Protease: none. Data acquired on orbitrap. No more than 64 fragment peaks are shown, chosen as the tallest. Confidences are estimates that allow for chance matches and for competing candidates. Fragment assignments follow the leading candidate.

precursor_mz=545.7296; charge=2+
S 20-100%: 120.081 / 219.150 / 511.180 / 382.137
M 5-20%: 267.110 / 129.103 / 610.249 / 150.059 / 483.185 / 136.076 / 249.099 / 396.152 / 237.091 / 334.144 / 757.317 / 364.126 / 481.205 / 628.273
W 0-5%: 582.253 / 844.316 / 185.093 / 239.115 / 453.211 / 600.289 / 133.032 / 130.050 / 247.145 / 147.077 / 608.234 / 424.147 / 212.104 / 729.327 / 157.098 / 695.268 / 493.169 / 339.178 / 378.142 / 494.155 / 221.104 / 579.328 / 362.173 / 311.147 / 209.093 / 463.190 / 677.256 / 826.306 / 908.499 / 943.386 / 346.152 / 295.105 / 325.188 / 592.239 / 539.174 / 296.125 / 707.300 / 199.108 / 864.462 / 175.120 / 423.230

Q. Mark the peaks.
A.
y1 150.059
y2 237.091
y3 334.144
y4 463.190
y7 844.316
y8 943.386
b2 247.145
b3 362.173
b5 628.273
b6 757.317
y7-H2O 826.306
a2 219.150
a6 729.327
internal PS-CO 157.098
internal PS 185.093
internal EH-CO 239.115
internal EH-H2O 249.099
internal EH 267.110
internal DEH-H2O 364.126
internal EHE-H2O 378.142
internal DEH 382.137
internal EHE 396.152
internal VDEH 481.205
internal DEHE 511.180
Imm-F 120.081

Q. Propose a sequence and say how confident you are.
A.
1) FVDEHEPSM	99%

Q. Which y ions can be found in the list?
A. y1, y2, y3, y4, y7 and y8.

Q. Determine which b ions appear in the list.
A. b2, b3, b5 and b6.